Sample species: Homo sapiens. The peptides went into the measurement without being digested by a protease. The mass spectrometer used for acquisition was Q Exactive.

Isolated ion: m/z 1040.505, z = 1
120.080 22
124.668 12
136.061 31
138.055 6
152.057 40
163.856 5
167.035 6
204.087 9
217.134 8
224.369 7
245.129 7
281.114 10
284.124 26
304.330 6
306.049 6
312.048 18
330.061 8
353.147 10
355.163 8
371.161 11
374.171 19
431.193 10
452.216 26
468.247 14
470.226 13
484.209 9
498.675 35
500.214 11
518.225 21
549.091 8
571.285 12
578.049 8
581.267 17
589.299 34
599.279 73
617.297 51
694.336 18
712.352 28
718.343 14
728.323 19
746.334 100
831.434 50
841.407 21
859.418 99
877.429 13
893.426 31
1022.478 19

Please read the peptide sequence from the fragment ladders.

The precursor at m/z 1040.505 with charge 1+ has a neutral mass of 1039.498 Da.

b series, read from the N-terminus, starting from a proton (1.007):
b2 245.129: +244.122 = a gap, perhaps F + P, or L/I + M
b3 374.171: +129.042 = E
b4 431.193: +57.022 = G
b5 518.225: +87.032 = S
b6 617.297: +99.072 = V
b7 746.334: +129.037 = E
b8 859.418: +113.084 = L/I
Difference between MH+ less water and the last b ion: 163.08 = Y

Putting the steps together: {244.122}EGSVELY. This is not a full sequence. Mass does not tell L from I, so L stands for either.

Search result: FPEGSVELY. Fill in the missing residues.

244.122 = FP (calculated 244.121)
The whole peptide comes to 1039.486 Da, against 1039.498 measured.

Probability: 0.99
Identified fragments:
120.080: Imm-F
217.134: a2
245.129: b2
284.124: int. PEG
374.171: b3
431.193: b4
470.226: int. PEGSV
500.214: b5-H2O
518.225: b5
589.299: a6
599.279: b6-H2O
617.297: b6
718.343: a7
728.323: b7-H2O
746.334: b7
841.407: b8-H2O
859.418: b8
893.426: y8
1022.478: precursor-H2O